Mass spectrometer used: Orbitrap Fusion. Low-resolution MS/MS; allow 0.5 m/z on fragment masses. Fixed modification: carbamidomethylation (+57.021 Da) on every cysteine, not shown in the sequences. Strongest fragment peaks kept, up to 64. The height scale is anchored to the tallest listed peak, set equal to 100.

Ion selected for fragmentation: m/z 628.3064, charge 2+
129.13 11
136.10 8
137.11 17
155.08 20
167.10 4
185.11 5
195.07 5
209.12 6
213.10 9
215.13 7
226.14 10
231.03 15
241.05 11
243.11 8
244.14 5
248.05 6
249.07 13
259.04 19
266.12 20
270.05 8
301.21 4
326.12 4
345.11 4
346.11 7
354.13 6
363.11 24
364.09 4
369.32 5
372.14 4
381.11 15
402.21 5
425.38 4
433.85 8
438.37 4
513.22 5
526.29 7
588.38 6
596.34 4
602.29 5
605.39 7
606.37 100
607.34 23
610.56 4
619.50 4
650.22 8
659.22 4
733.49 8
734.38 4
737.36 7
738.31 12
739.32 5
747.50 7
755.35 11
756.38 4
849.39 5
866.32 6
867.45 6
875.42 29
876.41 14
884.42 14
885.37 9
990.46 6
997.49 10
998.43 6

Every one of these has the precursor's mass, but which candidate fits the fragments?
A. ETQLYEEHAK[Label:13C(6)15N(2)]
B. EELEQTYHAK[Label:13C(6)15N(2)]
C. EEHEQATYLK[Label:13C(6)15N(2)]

Answer: B

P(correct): 99%
Peak identities:
136.10 → imm(Y)
137.11 → y1-H2O
155.08 → y1
209.12 → y2-NH3
226.14 → y2
231.03 → a2
241.05 → b2-H2O
259.04 → b2
345.11 → y3-H2O
346.11 → y3-NH3
354.13 → b3-H2O
363.11 → y3
364.09 → y3 13C
372.14 → b3
433.85 → y7-H2O++
526.29 → y4
737.36 → y6-H2O
738.31 → y6-NH3
739.32 → y6-NH3 13C
755.35 → y6
756.38 → y6 13C
866.32 → y7-H2O
875.42 → b7-H2O
876.41 → b7-H2O 13C
884.42 → y7
885.37 → y7 13C
997.49 → y8
998.43 → y8 13C